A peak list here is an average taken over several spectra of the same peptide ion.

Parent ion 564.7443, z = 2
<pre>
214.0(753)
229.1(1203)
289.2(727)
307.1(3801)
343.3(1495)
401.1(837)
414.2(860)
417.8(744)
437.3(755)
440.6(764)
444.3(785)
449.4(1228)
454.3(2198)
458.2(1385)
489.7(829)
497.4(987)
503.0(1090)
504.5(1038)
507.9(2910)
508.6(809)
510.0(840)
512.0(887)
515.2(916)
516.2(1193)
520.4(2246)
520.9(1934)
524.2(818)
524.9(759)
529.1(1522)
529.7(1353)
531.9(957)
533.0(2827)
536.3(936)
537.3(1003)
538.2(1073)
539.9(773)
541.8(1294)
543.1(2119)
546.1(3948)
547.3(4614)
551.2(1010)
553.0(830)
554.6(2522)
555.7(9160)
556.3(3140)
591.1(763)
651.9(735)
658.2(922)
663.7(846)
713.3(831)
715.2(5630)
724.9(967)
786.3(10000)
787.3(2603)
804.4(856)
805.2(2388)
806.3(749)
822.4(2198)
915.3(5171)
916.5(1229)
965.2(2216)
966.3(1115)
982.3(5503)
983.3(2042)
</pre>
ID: GGVEAM[Oxidation]NFC[Carbamidomethyl]K
Certainty: almost certain, 99%
Alternatives: none in contention
Protein's organism: Schizosaccharomyces pombe
Order not fixed by the main ion series: M6-N7
Identified fragments: 307.1 is y2 | 454.3 is y3 | 715.2 is y5 | 786.3 is y6 | 915.3 is y7 | 458.2 is y7^2+ | 507.9 is y8^2+ | 536.3 is y9^2+ | 214.0 is b3 | 343.3 is b4 | 414.2 is b5 | 822.4 is b8 | 982.3 is b9 | 289.2 is y2-H2O | 437.3 is y3-NH3 | 551.2 is y4-NH3 | 543.1 is b6-H2O | 658.2 is b7-NH3 | 804.4 is b8-H2O | 805.2 is b8-NH3 | 555.7 is precursor-H2O^2+ | 787.3 is y6 isotope | 806.3 is b8-NH3 isotope | 983.3 is b9 isotope

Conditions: The sample analysed here came from Schizosaccharomyces pombe. Which fragmentation method? CID. Fragment tolerance: 0.5 m/z.